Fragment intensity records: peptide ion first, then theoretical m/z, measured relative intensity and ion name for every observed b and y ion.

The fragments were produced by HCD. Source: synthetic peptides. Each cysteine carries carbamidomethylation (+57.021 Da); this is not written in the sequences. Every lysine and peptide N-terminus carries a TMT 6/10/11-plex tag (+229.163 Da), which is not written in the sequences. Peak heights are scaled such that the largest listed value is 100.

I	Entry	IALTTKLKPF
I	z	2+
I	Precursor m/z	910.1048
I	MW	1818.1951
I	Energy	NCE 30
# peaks
263.139 <2%> <y2>
343.254 <9%> <b1>
414.291 <8%> <b2>
527.375 <7%> <b3>
543.868 <1%> <b6++>
600.410 <2%> <b7++>
620.397 <5%> <y3>
628.423 <4%> <b4>
646.921 <1%> <y7++>
703.463 <2%> <y8++>
729.471 <2%> <b5>
733.481 <4%> <y4>
738.981 <5%> <y9++>
779.039 <100%> <b8++>
827.565 <1%> <b9++>
1086.729 <3%> <b6>
1090.739 <1%> <y5>
1191.786 <2%> <y6>
1199.813 <4%> <b7>
1292.834 <4%> <y7>
1405.918 <2%> <y8>
1476.955 <4%> <y9>

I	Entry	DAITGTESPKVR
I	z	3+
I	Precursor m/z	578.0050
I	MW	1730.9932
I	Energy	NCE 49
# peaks
175.119 <65%> <y1>
274.187 <7%> <y2>
345.197 <100%> <b1>
408.269 <9%> <y5++>
416.234 <100%> <b2>
529.318 <45%> <b3>
630.366 <16%> <b4>
687.387 <23%> <b5>
728.498 <7%> <y4>
788.435 <9%> <b6>
815.530 <6%> <y5>
917.478 <5%> <b7>
1102.642 <6%> <y8>
1203.689 <6%> <y9>

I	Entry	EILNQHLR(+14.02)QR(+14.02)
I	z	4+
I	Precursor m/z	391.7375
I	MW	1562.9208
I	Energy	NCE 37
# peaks
189.135 <14%> <y1>
244.159 <2%> <y3++>
246.489 <1%> <y5+++>
300.701 <8%> <y4++>
317.193 <6%> <y2>
359.213 <100%> <b1>
369.230 <13%> <y5++>
433.259 <9%> <y6++>
472.297 <53%> <b2>
482.774 <2%> <b6++>
490.281 <19%> <y7++>
546.823 <3%> <y8++>
585.381 <8%> <b3>
600.394 <1%> <y4>
699.424 <2%> <b4>